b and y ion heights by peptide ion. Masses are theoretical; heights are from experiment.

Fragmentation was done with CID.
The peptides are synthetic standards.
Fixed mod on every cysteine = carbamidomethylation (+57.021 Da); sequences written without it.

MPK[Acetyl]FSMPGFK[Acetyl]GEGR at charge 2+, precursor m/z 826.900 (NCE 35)
• 399.21|18 [b3]
• 418.20|6 [y4]
• 546.27|10 [b4]
• 588.31|7 [y5]
• 633.31|8 [b5]
• 712.85|8 [y12 2+]
• 735.38|3 [y6]
• 761.38|21 [y13 2+]
• 764.35|20 [b6]
• 792.40|5 [y7]
• 889.45|100 [y8]
• 1020.49|17 [y9]
• 1065.49|2 [b9]
• 1107.53|40 [y10]
• 1235.60|5 [b10]
• 1254.59|29 [y11]
• 1421.66|3 [b12]
• 1424.70|5 [y12]

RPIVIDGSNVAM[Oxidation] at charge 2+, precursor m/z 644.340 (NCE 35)
• 237.09|39 [y2]
• 254.16|3 [b2]
• 336.16|8 [y3]
• 367.25|4 [b3]
• 450.20|6 [y4]
• 466.31|18 [b4]
• 476.76|9 [b9 2+]
• 526.30|41 [b10 2+]
• 537.23|3 [y5]
• 561.82|35 [b11 2+]
• 579.40|24 [b5]
• 594.26|10 [y6]
• 694.42|19 [b6]
• 709.28|15 [y7]
• 751.45|4 [b7]
• 822.37|15 [y8]
• 838.48|10 [b8]
• 921.43|3 [y9]
• 952.52|19 [b9]
• 1034.52|3 [y10]
• 1051.59|100 [b10]
• 1122.63|88 [b11]

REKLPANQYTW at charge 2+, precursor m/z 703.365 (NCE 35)
• 205.10|9 [y1]
• 286.15|7 [b2]
• 306.14|11 [y2]
• 405.24|4 [b7 2+]
• 414.25|20 [b3]
• 469.21|11 [y3]
• 527.33|100 [b4]
• 550.80|38 [b9 2+]
• 560.79|12 [y9 2+]
• 597.27|12 [y4]
• 601.32|86 [b10 2+]
• 624.38|11 [b5]
• 625.31|11 [y10 2+]
• 695.42|86 [b6]
• 782.35|4 [y6]
• 809.46|38 [b7]
• 879.40|79 [y7]
• 937.52|21 [b8]
• 992.48|12 [y8]
• 1100.58|20 [b9]
• 1120.58|4 [y9]
• 1201.63|9 [b10]
• 1249.62|2 [y10]

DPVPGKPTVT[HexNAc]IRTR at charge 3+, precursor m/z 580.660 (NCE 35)
• 213.09|1 [b2]
• 312.16|7 [b3]
• 409.21|4 [b4]
• 474.78|6 [y6 2+]
• 573.83|7 [y8 2+]
• 666.39|2 [y10 2+]
• 714.91|100 [y11 2+]
• 764.45|5 [y12 2+]

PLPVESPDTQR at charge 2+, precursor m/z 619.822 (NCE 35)
• 211.14|3 [b2]
• 404.23|4 [y3]
• 407.27|1 [b4]
• 514.75|100 [y9 2+]
• 536.31|3 [b5]
• 571.30|3 [y10 2+]
• 703.34|8 [y6]
• 832.38|9 [y7]
• 835.42|1 [b8]
• 931.45|1 [y8]
• 1028.50|24 [y9]

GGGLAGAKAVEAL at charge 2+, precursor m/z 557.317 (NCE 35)
• 203.14|12 [y2]
• 285.16|5 [b4]
• 332.18|8 [y3]
• 356.19|18 [b5]
• 413.21|5 [b6]
• 431.25|3 [y4]
• 456.25|11 [b11 2+]
• 471.78|4 [y10 2+]
• 484.25|8 [b7]
• 491.77|100 [b12 2+]
• 500.30|16 [y11 2+]
• 502.29|3 [y5]
• 528.81|4 [y12 2+]
• 612.35|5 [b8]
• 630.38|9 [y6]
• 683.38|4 [b9]
• 701.42|5 [y7]
• 758.44|42 [y8]
• 782.45|38 [b10]
• 829.48|22 [y9]
• 911.49|49 [b11]
• 982.53|12 [b12]

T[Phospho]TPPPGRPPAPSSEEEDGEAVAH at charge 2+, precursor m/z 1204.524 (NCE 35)
• 397.22|13 [y4]
• 526.26|11 [y5]
• 583.28|100 [y6]
• 698.31|18 [y7]
• 787.35|6 [b7]
• 791.35|1 [b15 2+]
• 827.35|13 [y8]
• 855.87|3 [b16 2+]
• 884.40|3 [b8]
• 889.40|9 [y17 2+]
• 917.91|4 [y18 2+]
• 941.90|7 [b18 2+]
• 956.40|13 [y9]
• 966.44|19 [y19 2+]
• 1006.42|11 [b19 2+]
• 1014.97|48 [y20 2+]
• 1041.94|2 [b20 2+]
• 1052.49|12 [b10]
• 1085.44|5 [y10]
• 1126.99|10 [b22 2+]
• 1149.55|18 [b11]
• 1172.47|8 [y11]
• 1236.58|1 [b12]
• 1259.50|2 [y12]
• 1356.56|24 [y13]
• 1427.59|3 [y14]
• 1452.65|3 [b14]
• 1524.64|1 [y15]
• 1581.69|3 [b15]
• 1621.70|32 [y16]
• 1710.74|10 [b16]
• 1777.80|7 [y17]
• 1825.76|15 [b17]
• 1834.82|7 [y18]
• 1931.87|5 [y19]

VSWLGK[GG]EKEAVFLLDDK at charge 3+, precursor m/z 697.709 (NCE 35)
• 262.14|10 [y2]
• 373.19|11 [b3]
• 375.71|2 [y6 2+]
• 377.17|7 [y3]
• 425.24|2 [y7 2+]
• 457.74|13 [b7 2+]
• 486.27|96 [b4]
• 490.25|14 [y4]
• 521.79|49 [b8 2+]
• 525.28|2 [y9 2+]
• 543.29|4 [b5]
• 586.31|21 [b9 2+]
• 589.33|9 [y10 2+]
• 603.33|19 [y5]
• 621.83|24 [b10 2+]
• 653.85|7 [y11 2+]
• 671.36|43 [b11 2+]
• 744.90|15 [b12 2+]
• 750.40|62 [y6]
• 774.92|13 [y12 2+]
• 785.43|6 [b6]
• 801.44|17 [b13 2+]
• 803.43|99 [y13 2+]
• 849.47|26 [y7]
• 857.98|14 [b14 2+]
• 859.97|75 [y14 2+]
• 914.47|7 [b7]
• 915.49|30 [b15 2+]
• 920.51|24 [y8]
• 953.01|100 [y15 2+]
• 973.01|6 [b16 2+]
• 996.53|26 [y16 2+]
• 1042.57|2 [b8]
• 1049.55|18 [y9]
• 1242.65|1 [b10]
• 1341.72|2 [b11]

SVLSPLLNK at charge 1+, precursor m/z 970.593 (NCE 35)
• 374.24|13 [y3]
• 387.22|2 [b4]
• 484.28|2 [b5]
• 487.32|3 [y4]
• 584.38|100 [y5]
• 597.36|12 [b6]
• 671.41|42 [y6]
• 710.44|12 [b7]
• 784.49|31 [y7]
• 824.49|6 [b8]

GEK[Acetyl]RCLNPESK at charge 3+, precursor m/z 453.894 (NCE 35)
• 147.11|30 [y1]
• 182.10|1 [y3 2+]
• 187.07|14 [b2]
• 230.62|15 [y4 2+]
• 234.14|51 [y2]
• 257.14|4 [b4 2+]
• 287.65|6 [y5 2+]
• 337.16|7 [b5 2+]
• 344.19|4 [y6 2+]
• 357.18|15 [b3]
• 363.19|10 [y3]
• 393.70|46 [b6 2+]
• 424.20|19 [y7 2+]
• 460.24|79 [y4]
• 499.25|11 [b8 2+]
• 502.25|50 [y8 2+]
• 513.28|8 [b4]
• 563.77|32 [b9 2+]
• 574.28|56 [y5]
• 587.31|100 [y9 2+]
• 607.29|13 [b10 2+]
• 651.83|1 [y10 2+]
• 673.31|5 [b5]
• 687.37|4 [y6]
• 786.39|6 [b6]
• 847.40|2 [y7]
• 900.44|9 [b7]

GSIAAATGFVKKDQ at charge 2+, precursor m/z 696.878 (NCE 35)
• 258.14|6 [b3]
• 262.10|13 [y2]
• 329.18|5 [b4]
• 390.20|24 [y3]
• 400.22|5 [b5]
• 411.23|5 [y7 2+]
• 461.75|3 [y8 2+]
• 471.26|12 [b6]
• 497.27|11 [y9 2+]
• 502.28|4 [b11 2+]
• 518.29|16 [y4]
• 532.79|17 [y10 2+]
• 566.33|2 [b12 2+]
• 568.31|13 [y11 2+]
• 572.30|5 [b7]
• 617.36|9 [y5]
• 623.84|100 [b13 2+]
• 624.85|41 [y12 2+]
• 629.33|7 [b8]
• 668.37|33 [y13 2+]
• 764.43|7 [y6]
• 776.39|6 [b9]
• 821.45|26 [y7]
• 875.46|11 [b10]
• 922.50|38 [y8]
• 993.54|24 [y9]
• 1003.56|44 [b11]
• 1064.57|15 [y10]
• 1131.65|18 [b12]
• 1135.61|7 [y11]
• 1246.68|12 [b13]
• 1248.69|2 [y12]

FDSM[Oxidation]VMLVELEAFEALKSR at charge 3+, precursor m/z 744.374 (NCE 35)
• 262.15|2 [y2]
• 263.10|8 [b2]
• 287.69|2 [y5 2+]
• 350.13|4 [b3]
• 352.21|2 [y6 2+]
• 390.25|4 [y3]
• 425.74|2 [y7 2+]
• 461.26|6 [y8 2+]
• 497.17|5 [b4]
• 503.33|5 [y4]
• 525.78|3 [y9 2+]
• 574.37|6 [y5]
• 582.32|5 [y10 2+]
• 596.24|10 [b5]
• 646.85|17 [y11 2+]
• 696.38|33 [y12 2+]
• 703.41|9 [y6]
• 727.28|63 [b6]
• 752.92|19 [y13 2+]
• 818.44|100 [y14 2+]
• 840.36|4 [b7]
• 850.48|4 [y7]
• 867.98|23 [y15 2+]
• 921.52|6 [y8]
• 939.43|3 [b8]
• 941.49|19 [y16 2+]
• 985.49|85 [b17 2+]
• 1029.00|1 [b18 2+]
• 1042.52|20 [y18 2+]
• 1050.56|3 [y9]
• 1068.47|2 [b9]
• 1163.64|2 [y10]